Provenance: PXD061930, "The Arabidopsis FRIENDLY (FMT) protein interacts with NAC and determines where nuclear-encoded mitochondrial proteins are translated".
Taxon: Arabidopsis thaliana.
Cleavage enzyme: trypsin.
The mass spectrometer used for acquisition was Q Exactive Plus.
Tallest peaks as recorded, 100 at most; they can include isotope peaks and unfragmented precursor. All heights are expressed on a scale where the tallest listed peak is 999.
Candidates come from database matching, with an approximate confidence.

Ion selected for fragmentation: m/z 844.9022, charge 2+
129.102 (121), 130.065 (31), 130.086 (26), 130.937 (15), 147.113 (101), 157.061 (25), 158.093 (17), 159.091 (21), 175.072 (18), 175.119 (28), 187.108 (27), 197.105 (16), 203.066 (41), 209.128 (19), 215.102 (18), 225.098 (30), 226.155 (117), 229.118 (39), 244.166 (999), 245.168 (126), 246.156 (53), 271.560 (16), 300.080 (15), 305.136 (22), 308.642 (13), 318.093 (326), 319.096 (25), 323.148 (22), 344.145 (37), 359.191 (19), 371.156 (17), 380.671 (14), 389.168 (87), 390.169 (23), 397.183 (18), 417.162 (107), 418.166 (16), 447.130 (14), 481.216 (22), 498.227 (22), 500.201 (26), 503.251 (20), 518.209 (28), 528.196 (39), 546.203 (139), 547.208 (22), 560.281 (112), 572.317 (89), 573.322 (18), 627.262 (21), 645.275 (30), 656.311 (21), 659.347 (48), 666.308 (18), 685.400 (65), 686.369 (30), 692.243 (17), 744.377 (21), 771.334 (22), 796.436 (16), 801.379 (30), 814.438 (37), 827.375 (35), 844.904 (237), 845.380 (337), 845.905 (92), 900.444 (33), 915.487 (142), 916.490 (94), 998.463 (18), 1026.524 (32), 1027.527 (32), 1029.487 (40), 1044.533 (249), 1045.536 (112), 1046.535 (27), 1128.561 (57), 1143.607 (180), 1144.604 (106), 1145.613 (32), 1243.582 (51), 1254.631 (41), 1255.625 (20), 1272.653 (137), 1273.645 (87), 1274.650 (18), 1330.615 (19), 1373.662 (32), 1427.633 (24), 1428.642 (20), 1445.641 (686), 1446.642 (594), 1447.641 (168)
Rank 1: SDDVEVETELGRDPK
Confidence: confident, 99%
Modified residues: none
Formula: C69H113N19O30
Precursor error: -0.1 ppm
Interpreted peaks:
y2: 244.166
b13: 1445.641
b13 M+1: 1446.642
b3: 318.093
y9: 1044.533
precursor²⁺: 844.904
y10: 1143.607
b13 M+2: 1447.641
y8: 915.487
b5: 546.203
y11: 1272.653
y2 M+1: 245.168
y1-H2O: 129.102
y2-H2O: 226.155
y9 M+1: 1045.536
b4: 417.162
y10 M+1: 1144.604
y1: 147.113
y8 M+1: 916.490
y5: 572.317
y11 M+1: 1273.645
a4: 389.168
y6: 685.400
b2: 203.066
y11-H2O: 1254.631
b5-H2O: 528.196
int(VE): 229.118
y7: 814.438
int(DVE): 344.145
y10 M+2: 1145.613
y9-H2O: 1026.524
y9-H2O M+1: 1027.527
y14²⁺: 801.379
y12²⁺: 686.369
b6: 645.275
a5: 518.209
int(DV-CO): 187.108
y9 M+2: 1046.535
y1-NH3: 130.086
b3 M+1: 319.096
b13-H2O: 1427.633
a4 M+1: 390.169
b5 M+1: 547.208
b6-H2O: 627.262
y11-H2O M+1: 1255.625
b13-H2O M+1: 1428.642
y3: 359.191
b12: 1330.615
int(DV): 215.102
y5 M+1: 573.322
y11 M+2: 1274.650
a2: 175.072
b4 M+1: 418.166
y7-H2O: 796.436
b3-H2O: 300.080